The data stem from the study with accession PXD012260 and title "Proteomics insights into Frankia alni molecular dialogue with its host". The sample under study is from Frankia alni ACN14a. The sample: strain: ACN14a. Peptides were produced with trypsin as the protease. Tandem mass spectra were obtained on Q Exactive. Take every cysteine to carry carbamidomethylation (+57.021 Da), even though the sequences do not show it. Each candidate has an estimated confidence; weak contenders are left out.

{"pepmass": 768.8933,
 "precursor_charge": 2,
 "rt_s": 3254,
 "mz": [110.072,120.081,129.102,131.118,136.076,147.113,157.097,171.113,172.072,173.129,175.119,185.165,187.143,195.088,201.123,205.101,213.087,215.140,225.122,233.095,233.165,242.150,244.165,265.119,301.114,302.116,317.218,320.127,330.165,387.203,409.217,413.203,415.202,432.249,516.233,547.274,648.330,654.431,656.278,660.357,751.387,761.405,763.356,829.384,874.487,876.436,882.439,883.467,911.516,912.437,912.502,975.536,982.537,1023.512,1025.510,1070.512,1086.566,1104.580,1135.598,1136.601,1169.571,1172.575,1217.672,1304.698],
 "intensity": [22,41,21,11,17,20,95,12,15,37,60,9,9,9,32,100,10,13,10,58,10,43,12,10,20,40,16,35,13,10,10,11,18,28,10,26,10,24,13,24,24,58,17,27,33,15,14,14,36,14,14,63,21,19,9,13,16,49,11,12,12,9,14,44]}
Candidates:
- TMSLETLTLDDAVK | 99%
Molecular formula: C65H113N15O25S
Calculated mass: 1535.7753 Da
Bond coverage: 11 of 13
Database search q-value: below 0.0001
Protein match: DNA topoisomerase 1 (topA, Q0RBI4)
Location: 775-788
Taxon: Frankia alni
Neutral mass: 1535.772 Da
Marked peaks: 129.102 (y(1)-H2O), 147.113 (y(1)), 171.113 (AV internal), 173.129 (SL-CO internal), 187.143 (TL-CO internal), 201.123 (SL internal), 205.101 (a(2)), 215.140 (TL internal), 233.095 (b(2)), 302.116 (b(3)-H2O), 317.218 (y(3)), 320.127 (b(3)), 330.165 (SLE internal), 415.202 (b(4)-H2O), 432.249 (y(4)), 547.274 (y(5)), 660.357 (y(6)), 761.405 (y(7)), 874.487 (y(8)), 975.536 (y(9)), 1086.566 (y(10)-H2O), 1104.580 (y(10)), 1217.672 (y(11)), 1304.698 (y(12))